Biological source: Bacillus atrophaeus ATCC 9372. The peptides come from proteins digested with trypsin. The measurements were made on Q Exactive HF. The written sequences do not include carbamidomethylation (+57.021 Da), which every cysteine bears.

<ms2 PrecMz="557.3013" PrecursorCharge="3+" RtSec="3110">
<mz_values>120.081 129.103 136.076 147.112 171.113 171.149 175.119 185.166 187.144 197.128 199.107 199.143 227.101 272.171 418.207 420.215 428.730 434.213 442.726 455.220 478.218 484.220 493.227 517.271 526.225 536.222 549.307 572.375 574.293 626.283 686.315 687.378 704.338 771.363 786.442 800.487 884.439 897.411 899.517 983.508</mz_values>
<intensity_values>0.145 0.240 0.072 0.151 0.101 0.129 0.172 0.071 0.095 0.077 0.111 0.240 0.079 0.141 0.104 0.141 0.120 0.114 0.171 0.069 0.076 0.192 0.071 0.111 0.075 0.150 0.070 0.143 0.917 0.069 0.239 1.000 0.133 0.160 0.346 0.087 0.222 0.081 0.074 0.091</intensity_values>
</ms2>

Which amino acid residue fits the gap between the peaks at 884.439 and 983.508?
A residue mass of 99.068, that of valine (V), matches the observed gap of 99.069.

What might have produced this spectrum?
TPSKNDQLVLGVNER [almost certain]

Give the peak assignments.
687.378 y(6), 574.293 y(5), 786.442 y(7), 884.439 b(8), 175.119 y(1), 442.726 b(8)++, 771.363 b(7), 434.213 b(8)-NH3++, 517.271 y(4), 199.107 b(2), 418.207 y(3), 171.113 a(2), 983.508 b(9), 899.517 y(8), 626.283 b(6)-NH3